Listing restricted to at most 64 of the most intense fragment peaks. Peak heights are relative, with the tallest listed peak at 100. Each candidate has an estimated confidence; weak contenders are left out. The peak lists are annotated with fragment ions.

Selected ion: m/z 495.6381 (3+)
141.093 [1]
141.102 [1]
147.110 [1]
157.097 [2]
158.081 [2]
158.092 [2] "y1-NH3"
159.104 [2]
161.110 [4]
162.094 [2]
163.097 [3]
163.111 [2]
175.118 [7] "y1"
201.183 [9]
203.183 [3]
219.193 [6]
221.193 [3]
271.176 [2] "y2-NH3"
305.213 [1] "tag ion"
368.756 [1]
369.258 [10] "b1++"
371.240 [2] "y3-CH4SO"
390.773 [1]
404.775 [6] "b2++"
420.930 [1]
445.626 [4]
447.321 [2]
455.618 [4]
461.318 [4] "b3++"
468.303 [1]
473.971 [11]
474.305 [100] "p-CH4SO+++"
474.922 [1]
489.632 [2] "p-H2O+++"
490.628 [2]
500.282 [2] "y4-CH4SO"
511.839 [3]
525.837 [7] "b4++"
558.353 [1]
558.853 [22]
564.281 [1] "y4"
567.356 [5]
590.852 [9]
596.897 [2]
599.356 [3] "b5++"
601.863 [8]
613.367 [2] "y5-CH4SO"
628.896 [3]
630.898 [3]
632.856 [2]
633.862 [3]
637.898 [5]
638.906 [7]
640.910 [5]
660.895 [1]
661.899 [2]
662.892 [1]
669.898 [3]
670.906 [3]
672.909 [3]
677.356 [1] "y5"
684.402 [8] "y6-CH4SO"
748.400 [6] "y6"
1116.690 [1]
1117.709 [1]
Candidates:
#1 (+304.21)-K(+304.21)AIEM(+15.99)IR: 0.99
Mods: an iTRAQ 8-plex tag on the N-terminus, an iTRAQ 8-plex tag on K1 and oxidation on M5; Matched intensity: 50%; Bonds covered: 6 of 6; Neutral mass: 1483.892 Da; Order not fixed by the main ion series: none

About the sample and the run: Species: Phaeodactylum tricornutum. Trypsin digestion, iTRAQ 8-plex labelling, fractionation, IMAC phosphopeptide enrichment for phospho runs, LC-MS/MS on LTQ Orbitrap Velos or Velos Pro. Sample details: material: cells; fraction: fraction 4. Instrument used: LTQ Orbitrap Velos.